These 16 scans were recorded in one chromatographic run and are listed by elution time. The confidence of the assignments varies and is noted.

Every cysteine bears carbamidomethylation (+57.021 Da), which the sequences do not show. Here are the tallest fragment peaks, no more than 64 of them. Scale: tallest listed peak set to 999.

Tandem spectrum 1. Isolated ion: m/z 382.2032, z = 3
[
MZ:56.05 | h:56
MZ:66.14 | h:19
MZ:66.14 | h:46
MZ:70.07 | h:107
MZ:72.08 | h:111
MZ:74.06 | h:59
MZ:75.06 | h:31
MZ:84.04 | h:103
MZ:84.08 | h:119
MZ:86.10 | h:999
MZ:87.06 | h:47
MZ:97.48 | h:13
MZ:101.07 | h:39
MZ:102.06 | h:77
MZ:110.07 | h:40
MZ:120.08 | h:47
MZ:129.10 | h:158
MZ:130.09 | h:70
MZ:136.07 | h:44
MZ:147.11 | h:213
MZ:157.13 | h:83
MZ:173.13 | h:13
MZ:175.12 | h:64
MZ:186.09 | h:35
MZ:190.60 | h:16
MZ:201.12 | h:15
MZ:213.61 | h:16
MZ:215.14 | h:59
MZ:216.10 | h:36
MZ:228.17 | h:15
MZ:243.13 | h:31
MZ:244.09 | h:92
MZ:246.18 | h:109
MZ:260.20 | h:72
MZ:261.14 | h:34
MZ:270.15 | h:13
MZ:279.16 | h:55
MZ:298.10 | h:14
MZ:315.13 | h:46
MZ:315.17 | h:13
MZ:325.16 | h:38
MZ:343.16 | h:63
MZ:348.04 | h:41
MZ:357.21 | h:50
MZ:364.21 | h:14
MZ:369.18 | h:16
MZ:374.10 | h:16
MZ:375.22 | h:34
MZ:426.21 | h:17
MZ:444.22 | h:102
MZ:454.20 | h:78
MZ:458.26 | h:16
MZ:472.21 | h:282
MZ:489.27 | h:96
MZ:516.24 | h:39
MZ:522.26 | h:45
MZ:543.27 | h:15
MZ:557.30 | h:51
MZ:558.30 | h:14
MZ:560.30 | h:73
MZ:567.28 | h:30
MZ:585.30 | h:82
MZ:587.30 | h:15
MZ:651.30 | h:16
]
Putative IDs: unknown

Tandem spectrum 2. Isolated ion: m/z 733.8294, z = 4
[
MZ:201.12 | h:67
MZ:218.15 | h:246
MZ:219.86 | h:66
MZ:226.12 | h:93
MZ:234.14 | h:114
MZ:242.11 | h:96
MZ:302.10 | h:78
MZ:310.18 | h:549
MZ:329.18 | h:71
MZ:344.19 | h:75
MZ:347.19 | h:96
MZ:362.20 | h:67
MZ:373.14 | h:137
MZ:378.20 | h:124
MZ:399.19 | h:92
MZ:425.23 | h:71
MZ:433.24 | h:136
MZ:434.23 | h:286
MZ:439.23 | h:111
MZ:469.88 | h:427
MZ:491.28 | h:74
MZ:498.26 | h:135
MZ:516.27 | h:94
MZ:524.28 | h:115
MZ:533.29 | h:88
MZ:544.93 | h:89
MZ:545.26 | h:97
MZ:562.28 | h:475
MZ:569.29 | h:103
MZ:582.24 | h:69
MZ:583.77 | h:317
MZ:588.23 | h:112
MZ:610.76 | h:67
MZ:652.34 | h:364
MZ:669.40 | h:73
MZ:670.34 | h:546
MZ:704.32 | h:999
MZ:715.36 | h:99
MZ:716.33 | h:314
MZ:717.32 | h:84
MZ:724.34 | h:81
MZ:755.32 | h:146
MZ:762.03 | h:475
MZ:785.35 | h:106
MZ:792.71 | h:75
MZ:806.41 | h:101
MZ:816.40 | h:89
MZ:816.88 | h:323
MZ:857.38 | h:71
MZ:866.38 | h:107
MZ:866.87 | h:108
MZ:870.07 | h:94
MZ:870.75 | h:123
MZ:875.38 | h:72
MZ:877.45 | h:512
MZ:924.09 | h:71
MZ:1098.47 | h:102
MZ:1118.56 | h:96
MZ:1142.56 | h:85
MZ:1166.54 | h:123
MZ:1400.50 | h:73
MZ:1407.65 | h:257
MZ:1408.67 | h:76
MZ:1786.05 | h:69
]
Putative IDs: unknown

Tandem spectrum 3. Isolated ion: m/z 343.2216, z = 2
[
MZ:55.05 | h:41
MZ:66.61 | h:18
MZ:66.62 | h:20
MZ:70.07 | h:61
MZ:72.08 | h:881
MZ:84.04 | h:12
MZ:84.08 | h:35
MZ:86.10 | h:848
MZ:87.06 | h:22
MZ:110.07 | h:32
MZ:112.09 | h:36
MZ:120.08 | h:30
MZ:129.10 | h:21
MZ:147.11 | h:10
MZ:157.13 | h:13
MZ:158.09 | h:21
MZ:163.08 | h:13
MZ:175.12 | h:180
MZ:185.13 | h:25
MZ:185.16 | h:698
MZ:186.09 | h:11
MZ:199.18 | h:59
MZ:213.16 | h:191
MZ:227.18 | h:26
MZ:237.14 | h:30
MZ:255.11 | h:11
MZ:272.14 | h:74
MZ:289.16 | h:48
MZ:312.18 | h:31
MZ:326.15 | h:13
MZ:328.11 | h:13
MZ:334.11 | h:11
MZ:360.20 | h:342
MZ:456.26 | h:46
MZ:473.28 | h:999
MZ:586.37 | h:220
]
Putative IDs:
  VLALGGR | 0.50
Fragment matches:
175.12  y1
289.16  y3
473.28  y5
237.14  y5++
586.37  y6
213.16  b2
158.09  y1-NH3
272.14  y3-NH3
456.26  y5-NH3
185.16  a2
157.13  int LA-CO
185.13  int LA
72.08  imm(V)
86.10  imm(L/I)
112.09  imm(R-NH3)

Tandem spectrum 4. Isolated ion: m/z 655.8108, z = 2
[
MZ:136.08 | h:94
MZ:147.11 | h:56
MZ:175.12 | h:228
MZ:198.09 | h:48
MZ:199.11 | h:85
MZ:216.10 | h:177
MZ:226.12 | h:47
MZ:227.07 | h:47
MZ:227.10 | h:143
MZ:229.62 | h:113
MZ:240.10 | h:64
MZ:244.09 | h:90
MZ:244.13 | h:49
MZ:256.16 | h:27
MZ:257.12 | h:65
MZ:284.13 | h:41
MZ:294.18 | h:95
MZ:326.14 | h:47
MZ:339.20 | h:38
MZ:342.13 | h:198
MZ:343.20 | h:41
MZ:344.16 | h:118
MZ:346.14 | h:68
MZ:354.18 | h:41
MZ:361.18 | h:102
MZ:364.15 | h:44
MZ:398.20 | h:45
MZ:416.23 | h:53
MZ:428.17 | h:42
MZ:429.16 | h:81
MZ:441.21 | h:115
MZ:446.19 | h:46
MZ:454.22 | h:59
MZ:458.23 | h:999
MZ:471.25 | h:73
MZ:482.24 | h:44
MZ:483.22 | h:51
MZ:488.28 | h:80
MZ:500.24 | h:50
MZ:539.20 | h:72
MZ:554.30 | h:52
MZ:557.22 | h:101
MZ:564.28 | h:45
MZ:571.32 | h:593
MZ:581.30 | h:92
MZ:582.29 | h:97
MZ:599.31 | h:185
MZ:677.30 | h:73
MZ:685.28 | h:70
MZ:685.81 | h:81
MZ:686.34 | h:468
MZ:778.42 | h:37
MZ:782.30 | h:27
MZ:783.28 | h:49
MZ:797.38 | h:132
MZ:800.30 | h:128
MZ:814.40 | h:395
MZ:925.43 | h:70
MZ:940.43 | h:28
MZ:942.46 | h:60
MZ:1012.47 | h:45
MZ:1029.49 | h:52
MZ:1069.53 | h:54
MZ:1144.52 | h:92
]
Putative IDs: unknown

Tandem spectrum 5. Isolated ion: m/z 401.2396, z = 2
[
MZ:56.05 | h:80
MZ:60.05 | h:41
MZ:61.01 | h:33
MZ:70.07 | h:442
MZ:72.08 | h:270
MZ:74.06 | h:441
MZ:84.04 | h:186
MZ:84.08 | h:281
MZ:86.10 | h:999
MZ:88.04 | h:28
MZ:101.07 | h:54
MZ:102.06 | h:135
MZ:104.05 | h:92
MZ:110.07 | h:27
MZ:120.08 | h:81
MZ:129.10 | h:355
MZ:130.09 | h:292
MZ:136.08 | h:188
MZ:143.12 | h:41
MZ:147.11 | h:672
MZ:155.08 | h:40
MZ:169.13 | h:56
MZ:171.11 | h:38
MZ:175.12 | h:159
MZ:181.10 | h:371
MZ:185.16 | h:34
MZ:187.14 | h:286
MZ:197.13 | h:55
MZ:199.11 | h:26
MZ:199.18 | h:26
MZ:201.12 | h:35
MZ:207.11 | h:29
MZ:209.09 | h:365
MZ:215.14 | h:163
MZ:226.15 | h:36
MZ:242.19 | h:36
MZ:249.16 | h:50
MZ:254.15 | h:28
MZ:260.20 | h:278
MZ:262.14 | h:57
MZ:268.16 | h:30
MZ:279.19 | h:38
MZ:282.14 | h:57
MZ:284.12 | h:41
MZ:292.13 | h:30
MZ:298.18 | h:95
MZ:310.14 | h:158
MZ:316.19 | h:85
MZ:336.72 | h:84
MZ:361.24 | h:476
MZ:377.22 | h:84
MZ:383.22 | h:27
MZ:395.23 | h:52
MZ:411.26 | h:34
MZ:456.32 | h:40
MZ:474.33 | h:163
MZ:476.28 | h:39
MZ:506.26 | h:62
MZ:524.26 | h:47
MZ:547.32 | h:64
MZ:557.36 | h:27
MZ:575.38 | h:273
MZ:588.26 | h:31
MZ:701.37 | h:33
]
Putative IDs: unknown

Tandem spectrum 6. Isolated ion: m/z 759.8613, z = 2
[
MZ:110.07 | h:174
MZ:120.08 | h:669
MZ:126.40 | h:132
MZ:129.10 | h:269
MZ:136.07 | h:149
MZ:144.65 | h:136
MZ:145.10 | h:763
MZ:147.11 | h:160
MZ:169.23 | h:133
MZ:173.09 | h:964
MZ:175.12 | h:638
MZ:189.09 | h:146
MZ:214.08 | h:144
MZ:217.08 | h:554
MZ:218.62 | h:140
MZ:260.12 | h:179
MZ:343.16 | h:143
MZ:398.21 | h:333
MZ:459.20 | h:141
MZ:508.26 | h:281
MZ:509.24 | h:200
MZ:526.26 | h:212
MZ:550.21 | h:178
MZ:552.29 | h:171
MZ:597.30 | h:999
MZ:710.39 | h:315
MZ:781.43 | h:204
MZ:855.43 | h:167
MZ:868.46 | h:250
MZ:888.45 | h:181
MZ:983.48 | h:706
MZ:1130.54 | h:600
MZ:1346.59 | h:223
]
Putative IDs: no reliable match

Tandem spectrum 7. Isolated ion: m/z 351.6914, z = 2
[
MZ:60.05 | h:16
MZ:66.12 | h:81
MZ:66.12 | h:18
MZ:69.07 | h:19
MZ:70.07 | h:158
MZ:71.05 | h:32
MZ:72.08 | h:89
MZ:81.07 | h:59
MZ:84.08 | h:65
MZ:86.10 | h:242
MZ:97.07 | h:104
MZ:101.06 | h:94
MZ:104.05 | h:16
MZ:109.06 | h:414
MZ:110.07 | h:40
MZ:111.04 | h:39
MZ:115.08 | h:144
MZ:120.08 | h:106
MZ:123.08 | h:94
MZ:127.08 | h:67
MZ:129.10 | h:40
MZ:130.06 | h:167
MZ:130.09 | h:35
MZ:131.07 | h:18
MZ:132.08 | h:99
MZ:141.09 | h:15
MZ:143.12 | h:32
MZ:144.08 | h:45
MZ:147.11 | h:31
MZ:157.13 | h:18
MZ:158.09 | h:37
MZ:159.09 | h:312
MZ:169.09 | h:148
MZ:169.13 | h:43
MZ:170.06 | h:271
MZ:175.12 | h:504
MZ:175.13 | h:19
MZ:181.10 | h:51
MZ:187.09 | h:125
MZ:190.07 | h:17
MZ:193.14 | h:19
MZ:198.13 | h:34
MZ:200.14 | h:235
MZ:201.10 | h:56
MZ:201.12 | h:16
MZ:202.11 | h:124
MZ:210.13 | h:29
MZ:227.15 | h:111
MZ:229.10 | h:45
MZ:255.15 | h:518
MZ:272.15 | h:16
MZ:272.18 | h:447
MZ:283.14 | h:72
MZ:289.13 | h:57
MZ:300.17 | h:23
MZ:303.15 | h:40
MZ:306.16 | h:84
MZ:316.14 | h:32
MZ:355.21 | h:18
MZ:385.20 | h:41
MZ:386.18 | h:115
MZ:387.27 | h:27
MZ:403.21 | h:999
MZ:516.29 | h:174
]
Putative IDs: none found

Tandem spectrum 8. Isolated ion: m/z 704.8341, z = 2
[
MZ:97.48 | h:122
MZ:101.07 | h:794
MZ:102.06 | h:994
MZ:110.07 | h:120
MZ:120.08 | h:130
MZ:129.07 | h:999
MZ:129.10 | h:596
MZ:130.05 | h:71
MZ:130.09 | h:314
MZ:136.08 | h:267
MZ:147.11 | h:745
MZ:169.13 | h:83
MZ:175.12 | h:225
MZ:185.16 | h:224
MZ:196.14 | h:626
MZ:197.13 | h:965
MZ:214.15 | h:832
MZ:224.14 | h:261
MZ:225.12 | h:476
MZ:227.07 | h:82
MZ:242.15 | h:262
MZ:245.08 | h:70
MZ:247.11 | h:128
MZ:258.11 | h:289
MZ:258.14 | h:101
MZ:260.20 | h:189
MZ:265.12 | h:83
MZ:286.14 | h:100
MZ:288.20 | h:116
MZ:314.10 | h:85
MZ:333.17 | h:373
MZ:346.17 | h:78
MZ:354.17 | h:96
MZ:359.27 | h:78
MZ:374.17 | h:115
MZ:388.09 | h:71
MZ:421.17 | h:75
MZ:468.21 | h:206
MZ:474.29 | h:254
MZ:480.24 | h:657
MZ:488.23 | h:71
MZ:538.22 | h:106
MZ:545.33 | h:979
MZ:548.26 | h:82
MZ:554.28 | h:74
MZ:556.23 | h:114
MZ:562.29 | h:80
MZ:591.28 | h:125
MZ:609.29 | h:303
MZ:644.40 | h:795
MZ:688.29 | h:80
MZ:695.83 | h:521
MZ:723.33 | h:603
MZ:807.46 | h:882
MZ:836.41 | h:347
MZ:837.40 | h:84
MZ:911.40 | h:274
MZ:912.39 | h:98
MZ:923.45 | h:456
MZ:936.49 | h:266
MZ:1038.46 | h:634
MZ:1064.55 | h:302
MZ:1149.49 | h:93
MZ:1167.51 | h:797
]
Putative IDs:
  QELTDVNYPSDK | 0.70
  QELDTVNYPSDK | 0.10
Fragment matches (top candidate):
147.11  y1
609.29  y5
723.33  y6
1038.46  y9
258.11  b2
129.10  y1-H2O
130.09  y1-NH3
591.28  y5-H2O
354.17  b3-NH3
101.07  a1
695.83  prec-H2O++
102.06  imm(E)
136.08  imm(Y)

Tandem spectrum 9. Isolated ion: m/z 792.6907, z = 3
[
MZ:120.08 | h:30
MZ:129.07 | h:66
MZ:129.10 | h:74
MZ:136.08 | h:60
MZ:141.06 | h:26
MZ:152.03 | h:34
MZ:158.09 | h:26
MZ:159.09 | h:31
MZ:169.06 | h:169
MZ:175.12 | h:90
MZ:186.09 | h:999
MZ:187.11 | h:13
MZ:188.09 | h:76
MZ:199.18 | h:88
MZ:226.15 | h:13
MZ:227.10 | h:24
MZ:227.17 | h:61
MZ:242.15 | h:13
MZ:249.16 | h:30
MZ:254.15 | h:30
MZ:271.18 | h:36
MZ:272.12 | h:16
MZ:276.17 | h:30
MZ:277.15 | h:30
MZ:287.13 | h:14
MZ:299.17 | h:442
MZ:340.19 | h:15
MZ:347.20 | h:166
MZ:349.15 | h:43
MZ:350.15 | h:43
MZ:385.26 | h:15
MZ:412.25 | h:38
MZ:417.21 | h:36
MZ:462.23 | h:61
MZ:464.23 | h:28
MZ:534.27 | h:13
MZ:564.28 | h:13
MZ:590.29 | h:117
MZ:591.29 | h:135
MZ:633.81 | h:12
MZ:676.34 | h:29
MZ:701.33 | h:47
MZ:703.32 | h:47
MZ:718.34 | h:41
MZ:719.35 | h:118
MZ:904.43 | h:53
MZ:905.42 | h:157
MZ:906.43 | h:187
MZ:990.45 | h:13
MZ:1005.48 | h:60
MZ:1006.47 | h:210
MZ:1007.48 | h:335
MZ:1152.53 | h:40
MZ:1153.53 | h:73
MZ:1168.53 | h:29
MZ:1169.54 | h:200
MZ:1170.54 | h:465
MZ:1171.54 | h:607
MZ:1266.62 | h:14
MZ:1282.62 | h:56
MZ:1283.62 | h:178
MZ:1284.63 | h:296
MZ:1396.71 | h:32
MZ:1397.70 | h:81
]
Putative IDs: no reliable match

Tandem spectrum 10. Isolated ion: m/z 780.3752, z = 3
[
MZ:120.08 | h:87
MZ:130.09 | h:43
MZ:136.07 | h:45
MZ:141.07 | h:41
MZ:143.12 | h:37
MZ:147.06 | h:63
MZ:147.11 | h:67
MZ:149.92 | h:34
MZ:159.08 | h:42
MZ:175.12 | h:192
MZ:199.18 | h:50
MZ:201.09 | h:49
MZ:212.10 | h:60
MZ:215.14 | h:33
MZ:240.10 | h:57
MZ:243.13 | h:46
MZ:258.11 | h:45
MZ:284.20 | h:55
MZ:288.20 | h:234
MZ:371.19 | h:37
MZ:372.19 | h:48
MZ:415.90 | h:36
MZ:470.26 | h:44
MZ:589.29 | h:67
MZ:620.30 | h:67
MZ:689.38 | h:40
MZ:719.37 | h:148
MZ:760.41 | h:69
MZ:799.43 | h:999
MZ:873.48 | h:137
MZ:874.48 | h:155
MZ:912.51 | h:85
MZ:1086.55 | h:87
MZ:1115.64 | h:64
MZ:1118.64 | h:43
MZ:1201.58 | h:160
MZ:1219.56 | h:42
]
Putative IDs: no confident match

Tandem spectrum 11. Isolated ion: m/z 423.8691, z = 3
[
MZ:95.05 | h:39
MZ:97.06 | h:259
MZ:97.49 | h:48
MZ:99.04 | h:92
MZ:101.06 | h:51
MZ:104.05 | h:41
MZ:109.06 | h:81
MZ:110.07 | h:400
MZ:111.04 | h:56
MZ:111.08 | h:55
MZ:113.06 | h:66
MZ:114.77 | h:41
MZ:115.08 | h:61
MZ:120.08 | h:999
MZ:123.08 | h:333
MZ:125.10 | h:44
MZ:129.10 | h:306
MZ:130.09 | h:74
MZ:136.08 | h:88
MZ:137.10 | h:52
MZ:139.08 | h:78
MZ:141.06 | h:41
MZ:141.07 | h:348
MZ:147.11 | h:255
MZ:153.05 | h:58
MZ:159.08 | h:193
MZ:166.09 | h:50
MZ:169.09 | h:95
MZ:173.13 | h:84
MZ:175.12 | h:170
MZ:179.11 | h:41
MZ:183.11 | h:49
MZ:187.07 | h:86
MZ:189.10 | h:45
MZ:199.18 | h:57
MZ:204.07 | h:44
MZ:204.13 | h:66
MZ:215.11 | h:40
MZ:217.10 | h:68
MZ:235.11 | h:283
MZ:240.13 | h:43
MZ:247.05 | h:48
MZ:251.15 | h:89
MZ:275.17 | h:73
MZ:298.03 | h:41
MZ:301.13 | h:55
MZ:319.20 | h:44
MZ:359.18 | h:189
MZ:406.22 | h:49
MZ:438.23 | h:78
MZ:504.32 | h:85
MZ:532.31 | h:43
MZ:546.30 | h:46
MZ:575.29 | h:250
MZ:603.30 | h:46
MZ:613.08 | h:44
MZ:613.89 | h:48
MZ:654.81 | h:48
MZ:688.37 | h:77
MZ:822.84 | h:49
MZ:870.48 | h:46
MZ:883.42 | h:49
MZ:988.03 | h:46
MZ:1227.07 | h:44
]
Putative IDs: unknown

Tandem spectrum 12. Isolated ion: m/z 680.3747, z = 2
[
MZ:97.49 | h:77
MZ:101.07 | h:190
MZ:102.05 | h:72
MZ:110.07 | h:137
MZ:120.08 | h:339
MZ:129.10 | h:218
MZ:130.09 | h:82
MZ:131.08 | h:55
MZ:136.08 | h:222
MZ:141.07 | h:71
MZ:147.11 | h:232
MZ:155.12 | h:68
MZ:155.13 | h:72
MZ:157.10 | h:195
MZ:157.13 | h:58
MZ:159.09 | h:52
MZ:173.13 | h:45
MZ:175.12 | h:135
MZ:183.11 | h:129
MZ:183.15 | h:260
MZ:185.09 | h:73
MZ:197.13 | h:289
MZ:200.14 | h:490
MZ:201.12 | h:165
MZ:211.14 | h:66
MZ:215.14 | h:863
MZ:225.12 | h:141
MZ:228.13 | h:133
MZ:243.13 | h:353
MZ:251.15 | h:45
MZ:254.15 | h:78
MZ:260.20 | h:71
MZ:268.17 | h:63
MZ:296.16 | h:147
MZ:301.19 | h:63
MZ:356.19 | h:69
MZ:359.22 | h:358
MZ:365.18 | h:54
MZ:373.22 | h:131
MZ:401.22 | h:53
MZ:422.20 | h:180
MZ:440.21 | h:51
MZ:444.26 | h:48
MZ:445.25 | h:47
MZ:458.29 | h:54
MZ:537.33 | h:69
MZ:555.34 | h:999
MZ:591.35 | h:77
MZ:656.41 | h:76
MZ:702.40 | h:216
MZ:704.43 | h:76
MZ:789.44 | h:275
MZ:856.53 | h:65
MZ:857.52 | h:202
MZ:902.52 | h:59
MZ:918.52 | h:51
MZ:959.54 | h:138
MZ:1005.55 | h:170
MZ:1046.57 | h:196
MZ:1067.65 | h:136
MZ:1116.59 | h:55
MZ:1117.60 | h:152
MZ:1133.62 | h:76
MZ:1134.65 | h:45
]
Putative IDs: no peptide assigned

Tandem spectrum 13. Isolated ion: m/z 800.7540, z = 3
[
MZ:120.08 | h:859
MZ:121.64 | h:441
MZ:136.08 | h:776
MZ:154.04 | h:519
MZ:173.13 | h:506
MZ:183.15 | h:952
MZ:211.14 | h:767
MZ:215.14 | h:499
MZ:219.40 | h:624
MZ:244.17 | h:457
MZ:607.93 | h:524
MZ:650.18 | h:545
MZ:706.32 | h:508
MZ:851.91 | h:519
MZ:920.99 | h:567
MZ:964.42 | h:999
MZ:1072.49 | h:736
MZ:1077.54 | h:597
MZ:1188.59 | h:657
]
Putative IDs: no reliable match

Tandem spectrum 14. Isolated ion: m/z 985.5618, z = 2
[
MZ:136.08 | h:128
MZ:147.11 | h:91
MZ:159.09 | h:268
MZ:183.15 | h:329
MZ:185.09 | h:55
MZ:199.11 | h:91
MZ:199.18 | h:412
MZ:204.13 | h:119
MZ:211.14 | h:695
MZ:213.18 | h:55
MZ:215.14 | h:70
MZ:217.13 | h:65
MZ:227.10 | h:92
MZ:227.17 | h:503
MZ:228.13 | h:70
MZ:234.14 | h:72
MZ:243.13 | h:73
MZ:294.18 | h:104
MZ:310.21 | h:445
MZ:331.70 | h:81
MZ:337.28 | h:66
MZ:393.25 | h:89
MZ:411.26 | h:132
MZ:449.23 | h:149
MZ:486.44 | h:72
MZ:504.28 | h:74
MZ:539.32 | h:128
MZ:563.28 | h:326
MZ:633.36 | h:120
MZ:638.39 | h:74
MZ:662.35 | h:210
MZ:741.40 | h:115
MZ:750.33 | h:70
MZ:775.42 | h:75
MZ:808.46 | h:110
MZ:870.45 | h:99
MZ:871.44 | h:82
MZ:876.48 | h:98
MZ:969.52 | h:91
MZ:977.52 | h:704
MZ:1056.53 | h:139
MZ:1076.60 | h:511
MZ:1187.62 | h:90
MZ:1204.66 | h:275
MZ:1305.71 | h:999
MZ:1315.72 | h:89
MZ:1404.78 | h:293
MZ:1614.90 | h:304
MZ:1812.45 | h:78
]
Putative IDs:
  LLEPLVTQVTTLVNTNSK | 0.95
Mods: none | Intensity explained: 77% | Backbone bonds with an ion: 14 of 17 | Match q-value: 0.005 | Taxon: Mus musculus
Fragment matches:
147.11  y1
234.14  y2
449.23  y4
563.28  y5
662.35  y6
775.42  y7
876.48  y8
977.52  y9
1076.60  y10
1204.66  y11
1305.71  y12
1404.78  y13
1614.90  y15
227.17  b2
1187.62  y11-NH3
199.18  a2
183.15  int PL-CO
199.11  int EP-CO
211.14  int PL
215.14  int TL
227.10  int EP
228.13  int QV
243.13  int LE
310.21  int PLV
411.26  int PLVT
539.32  int PLVTQ
638.39  int PLVTQV

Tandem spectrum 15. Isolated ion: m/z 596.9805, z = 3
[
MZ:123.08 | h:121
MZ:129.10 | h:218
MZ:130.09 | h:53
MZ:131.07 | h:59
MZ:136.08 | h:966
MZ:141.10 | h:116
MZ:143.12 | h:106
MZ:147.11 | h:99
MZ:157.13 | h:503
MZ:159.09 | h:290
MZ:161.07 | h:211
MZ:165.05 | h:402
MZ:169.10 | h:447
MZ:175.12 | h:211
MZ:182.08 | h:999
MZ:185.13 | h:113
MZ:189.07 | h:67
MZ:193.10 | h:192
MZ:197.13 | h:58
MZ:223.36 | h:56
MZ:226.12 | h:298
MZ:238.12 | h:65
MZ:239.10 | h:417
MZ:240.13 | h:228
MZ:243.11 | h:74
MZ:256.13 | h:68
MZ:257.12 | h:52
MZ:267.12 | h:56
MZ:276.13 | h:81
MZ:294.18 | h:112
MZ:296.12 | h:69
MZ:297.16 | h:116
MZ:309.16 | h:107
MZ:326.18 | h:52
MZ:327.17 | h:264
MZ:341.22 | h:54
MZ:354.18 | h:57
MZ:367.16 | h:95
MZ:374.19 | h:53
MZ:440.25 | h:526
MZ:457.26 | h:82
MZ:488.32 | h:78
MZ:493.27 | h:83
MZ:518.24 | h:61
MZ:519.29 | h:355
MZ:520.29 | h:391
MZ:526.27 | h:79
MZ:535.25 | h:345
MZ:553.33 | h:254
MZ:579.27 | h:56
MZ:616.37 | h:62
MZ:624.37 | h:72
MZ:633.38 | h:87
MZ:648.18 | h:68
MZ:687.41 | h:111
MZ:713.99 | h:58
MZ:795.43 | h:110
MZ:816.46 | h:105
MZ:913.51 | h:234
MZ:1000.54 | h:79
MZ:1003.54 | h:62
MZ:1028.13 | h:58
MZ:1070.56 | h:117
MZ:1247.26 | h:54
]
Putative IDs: unknown

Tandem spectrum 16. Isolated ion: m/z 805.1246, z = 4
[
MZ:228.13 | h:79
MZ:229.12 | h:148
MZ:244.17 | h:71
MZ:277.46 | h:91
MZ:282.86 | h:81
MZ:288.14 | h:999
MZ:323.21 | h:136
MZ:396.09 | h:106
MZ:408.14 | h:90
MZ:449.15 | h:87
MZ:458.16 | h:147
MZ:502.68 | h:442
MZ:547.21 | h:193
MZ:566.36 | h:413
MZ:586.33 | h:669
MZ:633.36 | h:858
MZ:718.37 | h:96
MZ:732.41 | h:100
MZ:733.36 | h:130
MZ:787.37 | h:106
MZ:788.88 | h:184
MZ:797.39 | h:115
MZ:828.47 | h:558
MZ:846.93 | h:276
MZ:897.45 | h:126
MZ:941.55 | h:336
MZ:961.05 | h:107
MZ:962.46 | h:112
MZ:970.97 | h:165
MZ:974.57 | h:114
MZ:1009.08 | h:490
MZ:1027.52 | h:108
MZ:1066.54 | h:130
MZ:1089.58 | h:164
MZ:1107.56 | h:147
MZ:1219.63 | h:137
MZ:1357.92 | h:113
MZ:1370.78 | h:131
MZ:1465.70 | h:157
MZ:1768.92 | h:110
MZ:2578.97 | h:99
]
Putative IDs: unknown

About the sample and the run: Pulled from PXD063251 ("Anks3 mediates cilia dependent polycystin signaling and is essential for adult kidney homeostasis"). The sample material stems from Mus musculus. Sample conditions: strain: Pkd1 flox/flox; Pax8rtTA; TetOCre; material: primary kidney cell culture; extract: anti-Anks3 immunoprecipitate, 75 kDa gel band. Protein digestion was performed with trypsin. Analysis was carried out on Q Exactive Plus.